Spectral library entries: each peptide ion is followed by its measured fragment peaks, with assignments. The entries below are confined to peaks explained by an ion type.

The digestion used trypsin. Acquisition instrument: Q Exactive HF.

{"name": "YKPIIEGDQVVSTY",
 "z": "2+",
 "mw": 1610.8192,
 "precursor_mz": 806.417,
 "msms": [[136.08,8466,"imm Y"],[182.08,10000,"y1"],[265.12,2901,"y2-H2O"],[275.14,1480,"b2-NH3"],[283.13,8709,"y2"],[292.17,4227,"b2"],[301.11,2829,"internal-GDQ"],[324.23,3908,"internal-PII"],[339.24,890,"internal-KPI"],[352.15,2589,"y3-H2O"],[370.16,867,"y3"],[400.18,1662,"internal-GDQV"],[415.18,1003,"internal-IEGD"],[430.15,1776,"internal-EGDQ"],[452.32,1014,"internal-KPII"],[453.27,3445,"internal-PIIE"],[615.39,1065,"b5"],[625.32,4554,"internal-PIIEGD"],[744.42,919,"b6"],[916.47,1643,"b8"],[1044.53,4596,"b9"],[1143.60,2840,"b10"]]}
Confidence: 0.99

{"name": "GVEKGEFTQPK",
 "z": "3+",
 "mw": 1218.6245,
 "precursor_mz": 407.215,
 "msms": [[120.08,1965,"imm F"],[129.10,10000,"a2"],[130.09,704,"y1-NH3"],[147.11,976,"y1"],[157.10,554,"b2"],[159.08,233,"internal-GE-CO"],[187.07,300,"internal-GE"],[199.11,234,"b4-NH3^2+"],[212.10,169,"internal-TQ-H2O"],[226.15,607,"y2-H2O"],[230.11,201,"internal-TQ"],[231.11,317,"internal-FT-H2O"],[244.17,2666,"y2"],[249.12,177,"internal-FT"],[258.15,201,"a3"],[259.11,194,"internal-EF-H2O"],[277.12,342,"internal-EF"],[334.14,190,"internal-GEF"],[354.22,224,"y3-H2O"],[355.20,601,"y3-NH3"],[372.23,227,"y3"],[435.19,252,"internal-GEFT"],[473.27,425,"y4"],[620.33,463,"y5"],[806.40,858,"y7"]]}
Confidence: 0.99